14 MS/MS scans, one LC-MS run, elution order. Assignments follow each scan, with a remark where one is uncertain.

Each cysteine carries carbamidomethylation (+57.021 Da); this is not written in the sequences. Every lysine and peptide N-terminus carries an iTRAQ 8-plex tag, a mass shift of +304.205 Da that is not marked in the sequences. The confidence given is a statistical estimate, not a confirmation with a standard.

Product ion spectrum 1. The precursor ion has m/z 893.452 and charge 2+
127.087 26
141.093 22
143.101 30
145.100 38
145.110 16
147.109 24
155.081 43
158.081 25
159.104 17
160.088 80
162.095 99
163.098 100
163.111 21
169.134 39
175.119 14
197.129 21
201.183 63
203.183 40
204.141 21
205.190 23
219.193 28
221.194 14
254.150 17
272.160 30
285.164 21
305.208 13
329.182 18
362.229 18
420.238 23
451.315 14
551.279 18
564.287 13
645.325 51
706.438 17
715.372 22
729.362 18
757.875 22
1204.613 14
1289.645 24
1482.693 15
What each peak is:
272.16: y3 +PVG
329.18: y4 +G
564.29: b3 +SGD
1289.65: b11
645.33: b11++
729.36: b13++ +PA
757.88: b14++ +G
254.15: y3-H2O
1204.61: y14-H2O
Possible peptides:
1. SGDRGETGPAGPAGPVG (prob. 55%)
Measured neutral mass: 1784.889 Da

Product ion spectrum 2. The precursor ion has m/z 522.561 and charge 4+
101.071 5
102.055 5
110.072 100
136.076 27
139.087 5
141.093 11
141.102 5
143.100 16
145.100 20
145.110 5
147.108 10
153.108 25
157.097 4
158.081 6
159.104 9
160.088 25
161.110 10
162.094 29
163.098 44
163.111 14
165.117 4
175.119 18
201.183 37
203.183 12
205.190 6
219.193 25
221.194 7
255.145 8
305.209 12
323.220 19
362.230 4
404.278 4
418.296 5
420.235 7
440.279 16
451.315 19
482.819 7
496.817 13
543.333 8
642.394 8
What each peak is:
175.12: y1 +R
543.33: y5
642.39: y6 +V
496.82: b6++
255.15: y2-NH3
102.06: immonium E
110.07: immonium H
Possible peptides:
1. ARPILHVSHEVSIAPR at M+1 (prob. 55%)
Measured neutral mass: 2086.215 Da (M+1 peak)

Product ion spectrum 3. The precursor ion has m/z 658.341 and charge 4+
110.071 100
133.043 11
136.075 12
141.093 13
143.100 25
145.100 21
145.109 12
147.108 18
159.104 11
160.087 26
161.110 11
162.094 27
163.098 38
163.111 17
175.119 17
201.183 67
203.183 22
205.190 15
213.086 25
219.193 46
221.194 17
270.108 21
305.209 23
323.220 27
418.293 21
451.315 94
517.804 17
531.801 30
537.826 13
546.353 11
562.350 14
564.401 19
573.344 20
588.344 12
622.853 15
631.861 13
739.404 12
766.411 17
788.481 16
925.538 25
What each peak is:
451.32: y1 +K
739.40: y3 +CQ
418.29: b1 +I
546.35: b2 +Q
788.48: b4 +LE
925.54: b5 +H
531.80: b6++ +H
588.34: b7++ +I
631.86: b8++ +S
766.41: b11++ +PGD
562.35: y2-NH3
622.85: b8-H2O++
270.11: PGD internal
110.07: immonium H
133.04: immonium C(cam)
305.21: intact tag
Possible peptides:
1. IQLEHHISPGDFPDCQK at M+1 (prob. 98%)
Formula: C102[13C]14H181N31[15N]2O34S | Theoretical neutral mass: 2628.3580 Da | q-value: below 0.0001 | Measured neutral mass: 2629.335 Da (M+1 peak)

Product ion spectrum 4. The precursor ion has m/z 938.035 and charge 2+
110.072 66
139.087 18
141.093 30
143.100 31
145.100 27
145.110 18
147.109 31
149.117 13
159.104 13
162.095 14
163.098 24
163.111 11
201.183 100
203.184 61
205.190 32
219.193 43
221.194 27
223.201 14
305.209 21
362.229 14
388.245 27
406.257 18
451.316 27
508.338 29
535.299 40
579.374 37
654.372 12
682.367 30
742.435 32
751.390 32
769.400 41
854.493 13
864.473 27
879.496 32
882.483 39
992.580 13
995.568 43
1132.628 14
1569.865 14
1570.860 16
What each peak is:
451.32: y1 +K
508.34: y2 +G
579.37: y3 +A
742.44: y4 +Y
879.50: y5 +H
992.58: y6 +I
406.26: b1 +T
535.30: b2 +E
682.37: b3 +F
769.40: b4 +S
882.48: b5 +I
995.57: b6 +I
1132.63: b7 +H
751.39: b4-H2O
864.47: b5-H2O
654.37: a3
854.49: a5
110.07: immonium H
305.21: intact tag
Possible peptides:
1. TEFSIIHYAGK at M+1 (prob. 99%)
Formula: C73[13C]14H136N20[15N]2O23 | Theoretical neutral mass: 1873.0559 Da | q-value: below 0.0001 | Measured neutral mass: 1874.055 Da (M+1 peak)

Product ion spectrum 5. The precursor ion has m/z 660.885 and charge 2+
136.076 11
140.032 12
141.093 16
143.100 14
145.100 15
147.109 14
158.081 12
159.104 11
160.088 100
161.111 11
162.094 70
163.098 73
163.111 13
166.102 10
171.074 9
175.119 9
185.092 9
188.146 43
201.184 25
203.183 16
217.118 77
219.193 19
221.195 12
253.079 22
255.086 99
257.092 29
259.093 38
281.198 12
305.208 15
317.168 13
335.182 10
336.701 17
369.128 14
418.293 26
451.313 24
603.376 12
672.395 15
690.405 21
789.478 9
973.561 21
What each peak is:
217.12: y2 +PT
418.29: b1 +L
603.38: b3 +GQ
690.41: b4 +S
789.48: b5 +V
672.40: b4-H2O
973.56: b7-H2O
Possible peptides:
1. LGQSVTTIPT (prob. 99%)
Formula: C51[13C]7H101N14[15N]O19 | Theoretical neutral mass: 1319.7603 Da | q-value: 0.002 | Measured neutral mass: 1319.755 Da

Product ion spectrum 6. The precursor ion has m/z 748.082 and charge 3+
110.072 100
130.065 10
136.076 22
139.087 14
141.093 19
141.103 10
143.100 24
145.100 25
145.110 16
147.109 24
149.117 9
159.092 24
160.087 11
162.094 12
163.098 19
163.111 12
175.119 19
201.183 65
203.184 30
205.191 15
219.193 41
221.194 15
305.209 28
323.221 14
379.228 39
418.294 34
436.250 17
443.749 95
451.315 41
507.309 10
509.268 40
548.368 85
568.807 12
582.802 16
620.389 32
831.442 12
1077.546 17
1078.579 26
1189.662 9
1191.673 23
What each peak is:
451.32: y1 +K
548.37: y2 +P
507.31: b2 +TT
620.39: b3 +I
379.23: b4++ +H
443.75: b5++ +E
509.27: b6++ +M
582.80: b7++ +F
110.07: immonium H
305.21: intact tag
Possible peptides:
1. TTIHEMFLSTLDPK at M+1 (prob. 99%)
Formula: C87[13C]14H165N23[15N]2O29S | Theoretical neutral mass: 2240.2336 Da | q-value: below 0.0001 | Measured neutral mass: 2241.224 Da (M+1 peak)

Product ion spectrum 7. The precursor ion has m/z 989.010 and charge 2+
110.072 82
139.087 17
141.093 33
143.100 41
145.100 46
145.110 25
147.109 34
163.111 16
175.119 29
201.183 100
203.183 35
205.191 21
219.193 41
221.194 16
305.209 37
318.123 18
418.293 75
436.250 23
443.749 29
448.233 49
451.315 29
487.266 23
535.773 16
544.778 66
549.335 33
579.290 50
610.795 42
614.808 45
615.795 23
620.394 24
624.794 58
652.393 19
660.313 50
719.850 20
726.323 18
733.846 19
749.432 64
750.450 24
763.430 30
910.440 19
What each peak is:
451.32: y1 +K
652.39: y4 +GSG
418.29: b1 +I
549.34: b2 +M
763.43: b4 +VD
305.21: intact tag
Possible peptides:
1. IMVDMLDSDGSGK at M+1 (prob. 55%)
Measured neutral mass: 1976.005 Da (M+1 peak)

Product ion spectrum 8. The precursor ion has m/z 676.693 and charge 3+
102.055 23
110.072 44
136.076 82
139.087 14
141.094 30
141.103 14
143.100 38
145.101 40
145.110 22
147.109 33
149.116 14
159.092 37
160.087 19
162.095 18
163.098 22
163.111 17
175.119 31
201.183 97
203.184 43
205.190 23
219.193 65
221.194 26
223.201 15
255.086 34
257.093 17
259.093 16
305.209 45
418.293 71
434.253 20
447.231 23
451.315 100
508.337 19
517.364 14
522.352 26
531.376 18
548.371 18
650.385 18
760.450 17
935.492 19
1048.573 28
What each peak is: no assignments
Possible peptides: no peptide assigned
Measured neutral mass: 2027.057 Da

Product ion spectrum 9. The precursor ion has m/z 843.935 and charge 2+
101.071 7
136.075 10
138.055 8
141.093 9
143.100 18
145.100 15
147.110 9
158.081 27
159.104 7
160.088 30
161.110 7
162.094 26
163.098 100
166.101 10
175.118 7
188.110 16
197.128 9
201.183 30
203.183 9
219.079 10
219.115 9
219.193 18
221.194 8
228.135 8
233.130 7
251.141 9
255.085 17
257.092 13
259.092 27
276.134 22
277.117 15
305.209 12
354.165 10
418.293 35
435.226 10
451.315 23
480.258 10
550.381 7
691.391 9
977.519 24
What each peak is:
418.29: b1 +I
691.39: b4 +GTD
977.52: b7 +GTQ
276.13: y2-H2O
277.12: y2-NH3
101.07: immonium Q
Possible peptides:
1. IGTDGTQVAM[Oxidation]VQF (prob. 60%)
Measured neutral mass: 1685.855 Da

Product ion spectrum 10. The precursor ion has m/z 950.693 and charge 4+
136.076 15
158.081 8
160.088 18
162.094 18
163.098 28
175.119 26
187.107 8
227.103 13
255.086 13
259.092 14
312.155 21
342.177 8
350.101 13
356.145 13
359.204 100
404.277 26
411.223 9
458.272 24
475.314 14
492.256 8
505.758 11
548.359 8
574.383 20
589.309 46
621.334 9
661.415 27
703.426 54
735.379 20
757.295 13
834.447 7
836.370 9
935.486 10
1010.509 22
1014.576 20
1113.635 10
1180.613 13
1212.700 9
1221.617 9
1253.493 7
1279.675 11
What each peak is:
175.12: y1 +R
492.26: y4 +PGY
589.31: y5 +P
836.37: y7 +SC
1253.49: y10 +EQC
404.28: b1 +V
661.42: b4 +SGI
1010.51: b7 +SM[Oxidation]D
1180.61: b9 +VA
1279.68: b10 +V
350.10: SM[Oxidation]D internal
356.15: PEE internal
411.22: PALE internal
136.08: immonium Y
Possible peptides:
1. VSGISM[Oxidation]DVAVPEETGQDPALEVEQCSCPPGYR at M+2 (prob. 85%)
Formula: C152[13C]7H253N42[15N]O58S3 | Theoretical neutral mass: 3796.7537 Da | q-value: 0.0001 | Measured neutral mass: 3798.743 Da (M+2 peak)

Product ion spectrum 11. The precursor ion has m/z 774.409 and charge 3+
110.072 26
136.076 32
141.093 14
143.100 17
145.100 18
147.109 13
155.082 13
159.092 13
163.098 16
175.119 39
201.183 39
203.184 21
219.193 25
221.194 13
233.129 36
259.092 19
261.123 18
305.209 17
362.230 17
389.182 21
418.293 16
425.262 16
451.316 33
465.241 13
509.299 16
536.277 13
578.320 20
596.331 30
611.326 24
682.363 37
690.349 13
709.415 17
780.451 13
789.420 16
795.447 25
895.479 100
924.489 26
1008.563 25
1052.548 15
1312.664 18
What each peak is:
175.12: y1 +R
425.26: y3 +HL
611.33: y5 +GE
682.36: y6 +A
795.45: y7 +I
924.49: y8 +E
1052.55: y9 +Q
1312.66: y11 +PY
362.23: b1 +G
509.30: b2 +F
596.33: b3 +S
709.42: b4 +L
780.45: b5 +A
895.48: b6 +D
1008.56: b7 +I
578.32: b3-H2O
233.13: PY-CO internal
261.12: PY internal
389.18: PYQ internal
110.07: immonium H
136.08: immonium Y
Possible peptides:
1. GFSLADIPYQEIAGEHLR at M+1 (prob. 99%)
Formula: C98[13C]7H162N27[15N]O31 | Theoretical neutral mass: 2319.2166 Da | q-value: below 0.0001 | Measured neutral mass: 2320.205 Da (M+1 peak)

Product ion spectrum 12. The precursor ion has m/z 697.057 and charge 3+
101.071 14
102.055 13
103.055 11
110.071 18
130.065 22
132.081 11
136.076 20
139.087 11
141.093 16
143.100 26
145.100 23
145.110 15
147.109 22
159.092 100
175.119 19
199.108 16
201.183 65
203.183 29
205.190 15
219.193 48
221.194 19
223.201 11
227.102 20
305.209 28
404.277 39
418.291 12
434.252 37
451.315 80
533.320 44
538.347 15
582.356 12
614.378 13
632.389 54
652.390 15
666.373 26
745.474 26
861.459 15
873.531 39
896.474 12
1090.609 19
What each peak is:
451.32: y1 +K
538.35: y2 +S
652.39: y3 +N
434.25: b1 +E
533.32: b2 +V
632.39: b3 +V
745.47: b4 +L
873.53: b5 +Q
614.38: b3-H2O
101.07: immonium Q
102.06: immonium E
159.09: immonium W
305.21: intact tag
Possible peptides:
1. EVVLQWFTENSK at M+1 (prob. 99%)
Formula: C82[13C]14H150N22[15N]2O27 | Theoretical neutral mass: 2087.1513 Da | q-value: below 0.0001 | Measured neutral mass: 2088.149 Da (M+1 peak)

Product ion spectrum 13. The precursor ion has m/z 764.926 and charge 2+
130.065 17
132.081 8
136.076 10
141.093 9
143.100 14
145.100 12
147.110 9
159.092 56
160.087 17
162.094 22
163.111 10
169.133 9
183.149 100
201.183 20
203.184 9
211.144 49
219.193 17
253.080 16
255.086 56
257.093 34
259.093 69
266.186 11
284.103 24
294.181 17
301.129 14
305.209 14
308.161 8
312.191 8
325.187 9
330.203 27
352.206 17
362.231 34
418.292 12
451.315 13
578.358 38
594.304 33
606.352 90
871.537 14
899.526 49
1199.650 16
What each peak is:
330.20: y3 +PIT
362.23: b1 +G
606.35: b3 +PF
899.53: b6 +PPV
1199.65: b8 +WN
312.19: y3-H2O
578.36: a3
871.54: a6
294.18: PPV internal
325.19: NPI internal
594.30: PPVWN internal
159.09: immonium W
305.21: intact tag
Possible peptides:
1. GPFPPVWNPIT (prob. 55%)
Measured neutral mass: 1527.837 Da

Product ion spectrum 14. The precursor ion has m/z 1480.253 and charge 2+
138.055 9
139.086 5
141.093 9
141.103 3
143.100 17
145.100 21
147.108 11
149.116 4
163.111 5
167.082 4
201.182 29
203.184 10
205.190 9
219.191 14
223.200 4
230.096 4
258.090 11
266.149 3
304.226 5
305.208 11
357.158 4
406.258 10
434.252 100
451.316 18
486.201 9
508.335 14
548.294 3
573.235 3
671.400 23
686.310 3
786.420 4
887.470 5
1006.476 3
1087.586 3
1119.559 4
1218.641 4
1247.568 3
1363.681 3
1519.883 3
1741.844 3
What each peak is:
451.32: y1 +K
508.34: y2 +G
671.40: y3 +Y
786.42: y4 +D
887.47: y5 +T
1087.59: y7 +TV
1363.68: y9 +FQ[Deamidated]
1741.84: y12 +SQY
434.25: b1 +E
1006.48: b6
1119.56: b7 +L
406.26: a1
230.10: PC-CO internal
258.09: PC internal
357.16: PCV internal
486.20: PCVE internal
686.31: PCVESL internal
305.21: intact tag
Possible peptides:
1. EPCVESLVSQYFQ[Deamidated]TVTDYGK (prob. 50%)
2. EPCVESLVSQYFQTVTDYGK at M+1 (prob. 35%)
A deamidated peptide is hard to tell from a heavier isotope of the unmodified one.
Measured neutral mass: 2958.491 Da

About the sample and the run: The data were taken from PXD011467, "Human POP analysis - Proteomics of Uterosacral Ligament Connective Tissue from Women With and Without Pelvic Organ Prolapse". Species: Homo sapiens. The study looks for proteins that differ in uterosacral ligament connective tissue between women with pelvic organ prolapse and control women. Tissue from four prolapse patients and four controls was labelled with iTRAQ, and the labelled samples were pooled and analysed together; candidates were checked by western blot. Sample details: material: uterosacral ligament connective tissue. The sample was digested using trypsin. The data come from Q Exactive.